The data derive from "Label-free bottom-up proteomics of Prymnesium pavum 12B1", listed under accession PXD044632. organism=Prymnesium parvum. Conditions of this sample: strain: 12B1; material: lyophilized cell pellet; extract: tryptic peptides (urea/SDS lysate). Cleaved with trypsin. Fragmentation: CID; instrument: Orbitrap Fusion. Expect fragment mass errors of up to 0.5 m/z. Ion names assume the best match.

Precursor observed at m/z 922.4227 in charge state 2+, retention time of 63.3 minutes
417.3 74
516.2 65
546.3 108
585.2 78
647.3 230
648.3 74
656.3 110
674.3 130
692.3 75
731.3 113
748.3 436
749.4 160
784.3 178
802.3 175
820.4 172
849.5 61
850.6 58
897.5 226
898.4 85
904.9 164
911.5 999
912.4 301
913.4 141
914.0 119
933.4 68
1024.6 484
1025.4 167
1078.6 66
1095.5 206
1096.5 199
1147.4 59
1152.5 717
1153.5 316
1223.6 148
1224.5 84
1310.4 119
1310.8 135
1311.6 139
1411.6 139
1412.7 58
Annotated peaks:
| m/z | ion |
|---|---|
| 417.3 | y4 |
| 516.2 | b5-H2O |
| 546.3 | y5 |
| 647.3 | y6 |
| 648.3 | y6 M+1 |
| 674.3 | b7-H2O |
| 692.3 | b7 |
| 731.3 | b8-H2O or y7-NH3 |
| 748.3 | y7 |
| 802.3 | b9-H2O |
| 820.4 | b9 |
| 911.5 | y8 |
| 912.4 | y8 M+1 |
| 933.4 | b10 |
| 1024.6 | y9 |
| 1025.4 | y9 M+1 |
| 1095.5 | y10 |
| 1096.5 | b11 |
| 1152.5 | y11 |
| 1153.5 | y11 M+1 |
| 1223.6 | y12 |
| 1224.5 | y12 M+1 |
| 1310.8 | y13 |
| 1411.6 | y14 |
| 1412.7 | y14 M+1 |
Peptide: AEMTTSAGAIYTTENAGR 99%
PTMs: none
Calculated mass: 1842.8418 Da
Intensity explained: 76%
Protein: Photosynthesis system II assembly factor Ycf48/Hcf136-like domain-containing protein (AB1Y20_020750, A0AB34K0B2)
Location: 182-199
Precursor neutral mass: 1842.831 Da
Stretches of unproven order: A1-T4, N15-R18